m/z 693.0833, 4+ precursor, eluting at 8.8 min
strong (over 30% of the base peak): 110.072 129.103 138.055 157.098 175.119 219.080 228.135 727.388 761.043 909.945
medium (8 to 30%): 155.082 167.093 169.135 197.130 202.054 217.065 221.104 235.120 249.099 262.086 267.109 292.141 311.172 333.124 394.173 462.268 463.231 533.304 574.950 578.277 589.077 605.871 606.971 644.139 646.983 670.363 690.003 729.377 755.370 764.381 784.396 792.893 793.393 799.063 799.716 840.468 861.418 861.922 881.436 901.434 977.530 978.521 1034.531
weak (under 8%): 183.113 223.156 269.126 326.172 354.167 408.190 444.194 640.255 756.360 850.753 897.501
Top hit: GVAM[Oxidation]NPVEHPHGGGNH[Carbamidomethyl]QHIGHASTVR [0.60]; or GVAM[Oxidation]NPVEHPH[Carbamidomethyl]GGGNHQHIGHASTVR [0.05]; or something unlisted [0.35]
Precursor neutral mass: 2768.304 Da
Identified fragments under the best match: 110.072 (immonium H), 129.103 (a(2)), 157.098 (b(2)), 169.135 (internal PV-28), 175.119 (y(1)), 197.130 (internal PV), 219.080 (internal AM[Oxidation]), 228.135 (b(3)), 235.120 (internal HP), 249.099 (internal EH-18), 262.086 (internal M[Oxidation]N), 267.109 (internal EH), 292.141 (internal PHG), 311.172 (b(4)-64), 326.172 (internal PVE), 333.124 (internal AM[Oxidation]N), 462.268 (y(4)), 463.231 (internal PVEH), 533.304 (y(5)), 606.971 (y(17)(3+)), 670.363 (y(6)), 727.388 (y(7)), 755.370 (y(14)-18(2+)), 761.043 (y(21)(3+)), 764.381 (y(14)(2+)), 792.893 (y(15)(2+)), 793.393 (y(15)(2+) isotope), 799.063 (y(22)(3+)), 840.468 (y(8)), 861.418 (y(16)(2+)), 861.922 (y(16)(2+) isotope), 901.434 (y(17)-17(2+)), 909.945 (y(17)(2+)), 977.530 (y(9))

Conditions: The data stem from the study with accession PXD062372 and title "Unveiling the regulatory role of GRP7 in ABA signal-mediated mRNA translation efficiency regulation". The material is from Arabidopsis thaliana. Recorded for this sample: material: seedlings, 3 days old; strain: Col-0; genotype: pACTIN2::FLAG-eL18y transgenic; extract: anti-FLAG immunoprecipitate; method: in-gel digest, nanoLC-MS/MS Q Exactive. Protease: trypsin. Fragmentation method: HCD.